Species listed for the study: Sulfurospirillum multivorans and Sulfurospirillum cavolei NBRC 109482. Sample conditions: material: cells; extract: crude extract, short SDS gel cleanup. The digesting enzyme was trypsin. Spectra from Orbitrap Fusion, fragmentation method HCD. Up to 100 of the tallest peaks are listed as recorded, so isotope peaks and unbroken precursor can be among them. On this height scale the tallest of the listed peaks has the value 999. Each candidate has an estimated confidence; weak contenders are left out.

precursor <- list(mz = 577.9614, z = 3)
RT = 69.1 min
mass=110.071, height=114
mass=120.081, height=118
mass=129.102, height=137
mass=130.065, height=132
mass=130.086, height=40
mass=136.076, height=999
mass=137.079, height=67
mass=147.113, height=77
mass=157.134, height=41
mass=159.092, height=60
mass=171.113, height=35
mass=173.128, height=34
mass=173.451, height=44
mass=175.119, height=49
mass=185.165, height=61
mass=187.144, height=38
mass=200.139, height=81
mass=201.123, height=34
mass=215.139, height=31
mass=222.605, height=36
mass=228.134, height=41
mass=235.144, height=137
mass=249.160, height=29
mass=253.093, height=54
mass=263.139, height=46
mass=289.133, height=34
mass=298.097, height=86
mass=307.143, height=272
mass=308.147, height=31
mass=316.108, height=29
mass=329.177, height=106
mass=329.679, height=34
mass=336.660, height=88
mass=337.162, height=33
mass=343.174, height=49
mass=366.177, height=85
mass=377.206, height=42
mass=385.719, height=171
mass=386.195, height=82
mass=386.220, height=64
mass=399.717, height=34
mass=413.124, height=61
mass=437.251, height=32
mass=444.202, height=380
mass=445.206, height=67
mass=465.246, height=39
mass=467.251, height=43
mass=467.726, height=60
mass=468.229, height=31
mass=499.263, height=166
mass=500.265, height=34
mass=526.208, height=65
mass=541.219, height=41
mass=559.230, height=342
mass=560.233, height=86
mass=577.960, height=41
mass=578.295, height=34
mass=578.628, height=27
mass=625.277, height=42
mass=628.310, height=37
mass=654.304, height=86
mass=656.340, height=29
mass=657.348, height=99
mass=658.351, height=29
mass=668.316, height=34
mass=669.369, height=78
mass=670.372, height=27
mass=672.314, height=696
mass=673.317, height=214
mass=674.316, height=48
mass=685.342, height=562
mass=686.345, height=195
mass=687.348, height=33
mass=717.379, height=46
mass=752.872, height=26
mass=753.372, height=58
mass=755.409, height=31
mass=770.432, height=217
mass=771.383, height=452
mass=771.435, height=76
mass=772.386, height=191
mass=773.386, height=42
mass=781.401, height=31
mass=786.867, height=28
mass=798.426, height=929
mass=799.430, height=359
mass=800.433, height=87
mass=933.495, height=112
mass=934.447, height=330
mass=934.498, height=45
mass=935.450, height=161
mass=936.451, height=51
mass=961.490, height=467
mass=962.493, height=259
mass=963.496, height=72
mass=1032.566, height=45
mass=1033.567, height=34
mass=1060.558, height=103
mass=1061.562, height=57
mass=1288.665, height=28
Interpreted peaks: 147.113 y1 +K, 307.143 y2 +C[Carbamidomethyl], 444.202 y3 +H, 222.605 y3 2+, 559.230 y4 +D, 672.314 y5 +L, 336.660 y5 2+, 771.383 y6 +V, 386.195 y6 2+, 934.447 y7 +Y, 467.726 y7 2+, 752.872 y11 2+, 228.134 b2 +NI, 499.263 b4 +RD, 685.342 b5 +W, 343.174 b5 2+, 798.426 b6 +L, 399.717 b6 2+, 961.490 b7 +Y, 1060.558 b8 +V, 1288.665 b10 +LD, 129.102 y1-H2O, 130.086 y1-NH3, 289.133 y2-H2O, 541.219 y4-H2O, 654.304 y5-H2O, 753.372 y6-H2O, 668.316 b5-NH3, 781.401 b6-NH3, 200.139 a2, 657.348 a5, 770.432 a6, 933.495 a7, 1032.566 a8, 577.960 p 3+, 235.144 YV-CO internal, 253.093 DH internal, 263.139 YV internal, 298.097 HC[Carbamidomethyl] internal, 366.177 LDH internal, 413.124 DHC[Carbamidomethyl] internal, 465.246 VLDH internal, 526.208 LDHC[Carbamidomethyl] internal, 110.071 imm. H, 136.076 imm. Y, 159.092 imm. W, 137.079 imm. Y 13C, 308.147 y2 13C, 337.162 y5 2+ 13C, 445.206 y3 13C, 468.229 y7 2+ 13C, 500.265 b4 13C, 560.233 y4 13C, 578.295 p 3+ 13C, 578.628 p 3+ 13C2, 658.351 a5 13C, 673.317 y5 13C, 674.316 y5 13C2, 686.345 b5 13C, 687.348 b5 13C2, 771.435 a6 13C, 772.386 y6 13C, 773.386 y6 13C2, 799.430 b6 13C, 800.433 b6 13C2, 934.498 a7 13C, 935.450 y7 13C, 936.451 y7 13C2, 962.493 b7 13C, 963.496 b7 13C2, 1033.567 a8 13C, 1061.562 b8 13C
Sequence: NIRDWLYVLDHC[Carbamidomethyl]K [99%]
Chemical formula: C78H118N22O21S; Calculated monoisotopic mass: 1730.8563 Da; Precursor mass error: +3.5 ppm; Share of listed intensity explained: 87%; Bonds covered: 10 of 12; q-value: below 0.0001; Measured neutral mass: 1730.862 Da; Residues whose order the peaks leave open: N1-I2, R3-D4